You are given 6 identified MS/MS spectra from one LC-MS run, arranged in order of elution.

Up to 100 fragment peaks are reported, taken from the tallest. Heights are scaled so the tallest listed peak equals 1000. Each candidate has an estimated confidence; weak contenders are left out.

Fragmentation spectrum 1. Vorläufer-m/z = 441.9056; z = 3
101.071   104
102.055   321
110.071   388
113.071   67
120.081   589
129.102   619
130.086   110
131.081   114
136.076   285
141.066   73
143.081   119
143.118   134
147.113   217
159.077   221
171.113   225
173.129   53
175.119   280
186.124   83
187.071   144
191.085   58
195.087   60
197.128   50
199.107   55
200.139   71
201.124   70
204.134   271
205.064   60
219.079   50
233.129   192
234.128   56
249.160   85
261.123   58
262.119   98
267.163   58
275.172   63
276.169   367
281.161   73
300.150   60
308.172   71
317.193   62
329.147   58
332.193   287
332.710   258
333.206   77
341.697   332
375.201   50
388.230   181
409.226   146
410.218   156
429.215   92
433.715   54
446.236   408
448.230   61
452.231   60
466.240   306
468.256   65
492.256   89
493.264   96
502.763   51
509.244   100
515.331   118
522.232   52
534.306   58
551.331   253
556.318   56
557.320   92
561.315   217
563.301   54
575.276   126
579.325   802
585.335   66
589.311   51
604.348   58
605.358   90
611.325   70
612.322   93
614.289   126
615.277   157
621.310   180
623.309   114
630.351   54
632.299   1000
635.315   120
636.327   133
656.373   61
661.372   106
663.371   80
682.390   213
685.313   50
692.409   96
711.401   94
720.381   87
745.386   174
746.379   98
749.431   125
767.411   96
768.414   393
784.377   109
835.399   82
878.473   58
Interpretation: GTIHGIIGENGAGK (99%)
Calculated monoisotopic mass: 1322.6943 Da | Precursor mass error: +0.5 ppm | Stretches of unproven order: G1-T2, I3-G5
Fragment ions:
147.11: y1
204.13: y2
275.17: y3
332.19: y4
446.24: y5
575.28: y6
632.30: y7
745.39: y8
159.08: b2
466.24: b5
579.33: b6
692.41: b7
749.43: b8
878.47: b9
129.10: y1-H2O
130.09: y1-NH3
186.12: y2-H2O
614.29: y7-H2O
615.28: y7-NH3
141.07: b2-H2O
448.23: b5-H2O
561.32: b6-H2O
281.16: b6-H2O++
131.08: a2
551.33: a6
308.17: internal IHG
102.06: imm(E)
110.07: imm(H)

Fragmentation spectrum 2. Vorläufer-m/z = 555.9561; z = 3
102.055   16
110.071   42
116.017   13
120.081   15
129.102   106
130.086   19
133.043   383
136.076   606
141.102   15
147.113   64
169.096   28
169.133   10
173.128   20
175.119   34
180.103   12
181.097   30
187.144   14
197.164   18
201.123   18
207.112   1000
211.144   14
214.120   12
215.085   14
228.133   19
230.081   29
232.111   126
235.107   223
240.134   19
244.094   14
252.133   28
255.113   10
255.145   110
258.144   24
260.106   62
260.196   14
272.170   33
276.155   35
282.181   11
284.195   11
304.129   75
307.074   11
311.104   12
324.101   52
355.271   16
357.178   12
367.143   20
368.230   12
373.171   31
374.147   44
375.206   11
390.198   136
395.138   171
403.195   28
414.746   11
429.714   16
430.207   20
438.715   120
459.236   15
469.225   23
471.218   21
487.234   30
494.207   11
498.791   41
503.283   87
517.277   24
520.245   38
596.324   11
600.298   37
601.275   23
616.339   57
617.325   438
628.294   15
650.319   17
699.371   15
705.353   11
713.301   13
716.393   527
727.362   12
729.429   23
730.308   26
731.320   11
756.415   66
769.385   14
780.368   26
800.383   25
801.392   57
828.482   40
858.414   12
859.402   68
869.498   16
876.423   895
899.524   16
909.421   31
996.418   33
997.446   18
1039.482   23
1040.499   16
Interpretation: KEAEAEAAHIVAAAER (90%)
Calculated monoisotopic mass: 1664.8482 Da | Precursor mass error: -1.0 ppm | Stretches of unproven order: A3-A8, A14-E15
Fragment ions:
175.12: y1
375.21: y3
517.28: y5
616.34: y6
729.43: y7
769.39: y15++
258.14: b2
800.38: b8
469.23: b9++
596.32: y12-NH3++
240.13: b2-H2O
102.06: imm(E)
110.07: imm(H)
Further peaks fit a co-eluting peptide: AYC[Carbamidomethyl]VNLNEK, charge 2, m/z 555.77; its peaks: y1 147.11, b2 235.11, y2 276.16, y3 390.20, b3 395.14, b4 494.21, y4 503.28, y5 617.33, y6 716.39, y7 876.42

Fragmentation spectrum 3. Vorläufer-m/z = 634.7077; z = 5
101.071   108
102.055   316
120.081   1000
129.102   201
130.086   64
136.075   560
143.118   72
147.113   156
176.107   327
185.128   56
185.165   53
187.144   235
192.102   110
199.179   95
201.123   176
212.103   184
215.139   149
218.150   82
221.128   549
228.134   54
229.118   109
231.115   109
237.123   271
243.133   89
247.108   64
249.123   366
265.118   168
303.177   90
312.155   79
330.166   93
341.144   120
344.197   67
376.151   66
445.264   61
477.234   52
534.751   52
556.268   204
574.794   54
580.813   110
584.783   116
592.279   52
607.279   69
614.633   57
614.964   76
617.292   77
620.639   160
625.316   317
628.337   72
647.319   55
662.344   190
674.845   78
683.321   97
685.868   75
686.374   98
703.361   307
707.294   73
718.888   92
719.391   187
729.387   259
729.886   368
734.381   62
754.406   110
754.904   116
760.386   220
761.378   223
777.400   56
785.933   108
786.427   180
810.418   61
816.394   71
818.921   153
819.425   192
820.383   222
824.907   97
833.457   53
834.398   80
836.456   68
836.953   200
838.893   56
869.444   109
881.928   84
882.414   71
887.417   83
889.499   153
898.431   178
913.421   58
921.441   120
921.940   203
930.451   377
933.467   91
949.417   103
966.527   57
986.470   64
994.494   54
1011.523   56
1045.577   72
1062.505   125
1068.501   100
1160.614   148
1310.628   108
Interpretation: FTLDGKDYQLEPNENGVTHLHGGSDNIAK (99%)
Calculated monoisotopic mass: 3168.5112 Da | Precursor mass error: -2.9 ppm | Stretches of unproven order: F1-T2, L3-D4, G5-K6, D7-Q9, L10-E11, G22-I27
Fragment ions:
147.11: y1
218.15: y2
761.38: y8
898.43: y9
1011.52: y10
574.79: y11++
625.32: y12++
674.85: y13++
703.36: y14++
760.39: y15++
824.91: y16++
881.93: y17++
930.45: y18++
620.64: y18+++
249.12: b2
477.23: b4
662.34: b6
1068.50: b9
534.75: b9++
1310.63: b11
129.10: y1-H2O
130.09: y1-NH3
201.12: y2-NH3
994.49: y10-NH3
816.39: y16-NH3++
921.44: y18-H2O++
921.94: y18-NH3++
986.47: y19-NH3++
231.12: b2-H2O
344.20: b3-H2O
221.13: a2
185.13: internal IA
187.14: internal TL-CO
212.10: internal PN
215.14: internal TL
228.13: internal NI
229.12: internal LD
243.13: internal LE
312.16: internal TLD-H2O
330.17: internal TLD
341.14: internal EPN
101.07: imm(Q)
102.06: imm(E)
120.08: imm(F)
136.08: imm(Y)

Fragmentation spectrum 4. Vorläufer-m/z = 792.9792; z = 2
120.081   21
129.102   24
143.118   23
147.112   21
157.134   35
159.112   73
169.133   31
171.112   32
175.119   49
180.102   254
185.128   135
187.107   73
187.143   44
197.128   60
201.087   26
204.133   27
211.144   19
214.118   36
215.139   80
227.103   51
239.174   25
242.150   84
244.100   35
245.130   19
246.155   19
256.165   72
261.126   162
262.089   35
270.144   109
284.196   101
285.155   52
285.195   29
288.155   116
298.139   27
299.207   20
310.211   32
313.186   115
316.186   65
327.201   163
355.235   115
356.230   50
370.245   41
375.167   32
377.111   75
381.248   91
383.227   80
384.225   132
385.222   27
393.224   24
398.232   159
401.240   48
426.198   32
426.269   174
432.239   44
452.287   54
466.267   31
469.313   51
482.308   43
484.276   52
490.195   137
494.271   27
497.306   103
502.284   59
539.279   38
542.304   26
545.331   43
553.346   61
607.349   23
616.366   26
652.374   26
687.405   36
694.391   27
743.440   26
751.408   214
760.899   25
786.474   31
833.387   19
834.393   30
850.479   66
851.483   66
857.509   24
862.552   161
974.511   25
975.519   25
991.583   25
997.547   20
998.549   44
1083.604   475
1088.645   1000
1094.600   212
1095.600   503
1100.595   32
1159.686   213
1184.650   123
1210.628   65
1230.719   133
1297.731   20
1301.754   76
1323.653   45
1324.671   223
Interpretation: LAVAAAPEPLVAPLPR (99%)
Calculated monoisotopic mass: 1583.9399 Da | Precursor mass error: +2.5 ppm | Stretches of unproven order: L1-A2, P9-V11, P13-P15
Fragment ions:
175.12: y1
482.31: y4
553.35: y5
862.55: y8
991.58: y9
1088.65: y10
1159.69: y11
1230.72: y12
1301.75: y13
185.13: b2
284.20: b3
355.24: b4
426.27: b5
497.31: b6
607.35: y12-NH3++
157.13: a2
469.31: a6
214.12: internal AAA
242.15: internal AVA
298.14: internal APE
310.21: internal PLV
313.19: internal AVAA
381.25: internal PLVA
Further peaks fit a co-eluting peptide: IM[Oxidation]NDPFVGSLTFAR, charge 2, m/z 792.40; its peaks: y2 246.16, b2 261.13, b3 375.17, y3 393.22, b4 490.20, y4 494.27, y6 694.39, y7 751.41, b7 833.39, y8 850.48, y9 997.55, y10 1094.60

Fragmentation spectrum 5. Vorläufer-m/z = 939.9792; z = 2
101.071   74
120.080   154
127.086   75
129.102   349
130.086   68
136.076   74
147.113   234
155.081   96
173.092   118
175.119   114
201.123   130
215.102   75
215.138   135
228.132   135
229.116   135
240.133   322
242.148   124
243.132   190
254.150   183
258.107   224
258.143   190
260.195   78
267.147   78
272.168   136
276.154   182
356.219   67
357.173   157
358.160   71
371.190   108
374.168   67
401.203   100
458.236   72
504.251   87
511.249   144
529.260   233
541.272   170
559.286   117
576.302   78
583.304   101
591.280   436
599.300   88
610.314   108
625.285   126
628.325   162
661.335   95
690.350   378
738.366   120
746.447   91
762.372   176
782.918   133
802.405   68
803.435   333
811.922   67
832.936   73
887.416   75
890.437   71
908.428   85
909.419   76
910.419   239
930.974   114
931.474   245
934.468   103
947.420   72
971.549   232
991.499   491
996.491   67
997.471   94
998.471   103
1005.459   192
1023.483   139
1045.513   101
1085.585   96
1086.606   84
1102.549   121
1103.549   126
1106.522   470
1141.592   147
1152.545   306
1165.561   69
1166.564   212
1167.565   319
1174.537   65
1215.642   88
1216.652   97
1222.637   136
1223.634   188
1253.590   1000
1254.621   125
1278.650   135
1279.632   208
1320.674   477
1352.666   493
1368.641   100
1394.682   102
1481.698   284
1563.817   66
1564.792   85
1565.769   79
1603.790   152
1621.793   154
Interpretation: EKGPFPTVLGDISFDEK (99%)
Calculated monoisotopic mass: 1877.9411 Da | Precursor mass error: +1.5 ppm | Stretches of unproven order: E1-K2, P4-F5, T7-V8, G10-D11, S13-D15
Fragment ions:
147.11: y1
276.15: y2
625.29: y5
738.37: y6
910.42: y8
1023.48: y9
1223.63: y11
1320.67: y12
1564.79: y14
1621.79: y15
258.14: b2
559.29: b5
1141.59: b11
1603.79: b15
802.41: b15++
129.10: y1-H2O
130.09: y1-NH3
240.13: b2-H2O
541.27: b5-H2O
930.97: precursor-H2O++
931.47: precursor-NH3++
120.08: imm(F)

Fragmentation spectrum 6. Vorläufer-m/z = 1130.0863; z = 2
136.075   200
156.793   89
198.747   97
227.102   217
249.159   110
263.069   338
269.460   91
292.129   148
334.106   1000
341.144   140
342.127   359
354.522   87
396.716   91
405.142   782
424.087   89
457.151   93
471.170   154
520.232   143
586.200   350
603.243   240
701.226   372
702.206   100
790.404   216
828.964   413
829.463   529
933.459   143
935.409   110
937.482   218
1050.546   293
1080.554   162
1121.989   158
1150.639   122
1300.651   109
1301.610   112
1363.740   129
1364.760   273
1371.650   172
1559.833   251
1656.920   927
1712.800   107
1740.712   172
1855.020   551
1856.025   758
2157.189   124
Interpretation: M[Oxidation]DAAPTPPVTLVIFGATGDLTR (90%)
Calculated monoisotopic mass: 2258.1617 Da | Precursor mass error: -1.6 ppm | Stretches of unproven order: M1-D2, P5-T6, P7-V9, T10-V12, G15-R22
Fragment ions:
790.40: y8
937.48: y9
1050.55: y10
1363.74: y13
1656.92: y16
828.96: y16++
1855.02: y18
263.07: b2
334.11: b3
405.14: b4
603.24: b6
341.14: b4-CH4SO
933.46: b10-CH4SO
829.46: y16++ iso1
1856.03: y18 iso1

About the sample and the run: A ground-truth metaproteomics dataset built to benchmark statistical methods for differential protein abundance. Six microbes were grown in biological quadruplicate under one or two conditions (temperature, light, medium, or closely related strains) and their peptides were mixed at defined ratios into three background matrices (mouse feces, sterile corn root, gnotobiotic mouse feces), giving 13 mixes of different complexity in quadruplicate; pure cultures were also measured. The sample was digested using trypsin. Instrument = Orbitrap Exploris 480; fragmentation = HCD.